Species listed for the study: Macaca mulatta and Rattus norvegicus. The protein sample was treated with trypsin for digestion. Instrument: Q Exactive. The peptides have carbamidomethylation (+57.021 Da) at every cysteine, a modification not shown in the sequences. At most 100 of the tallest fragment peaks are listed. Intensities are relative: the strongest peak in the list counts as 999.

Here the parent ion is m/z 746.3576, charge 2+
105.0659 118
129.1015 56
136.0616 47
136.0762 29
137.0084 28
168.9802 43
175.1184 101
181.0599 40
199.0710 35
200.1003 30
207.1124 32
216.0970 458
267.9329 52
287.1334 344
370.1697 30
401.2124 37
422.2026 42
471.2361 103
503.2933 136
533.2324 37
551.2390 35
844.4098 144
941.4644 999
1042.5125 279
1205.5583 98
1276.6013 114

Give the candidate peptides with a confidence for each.
SQAYTPPEDLQSR
Conf.: secure, 99%
Competing matches: -

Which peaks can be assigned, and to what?
175.12: y1, 503.29: y4, 844.41: y7, 941.46: y8, 471.24: y8++, 1042.51: y9, 1276.60: y11, 216.10: b2, 287.13: b3, 551.24: b5, 199.07: b2-NH3, 533.23: b5-H2O, 200.10: int QA, 136.08: imm(Y)

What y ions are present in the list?
y1, y4, y7, y8, y9 and y11.

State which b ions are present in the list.
b2, b3 and b5.

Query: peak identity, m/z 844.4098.
At m/z 844.4098: y7, corresponding to the last 7 residues (PEDLQSR), charge 1+.

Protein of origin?
Large ribosomal subunit protein mL50 (MRPL50, F7HT84, Macaca mulatta), residues 57 to 69.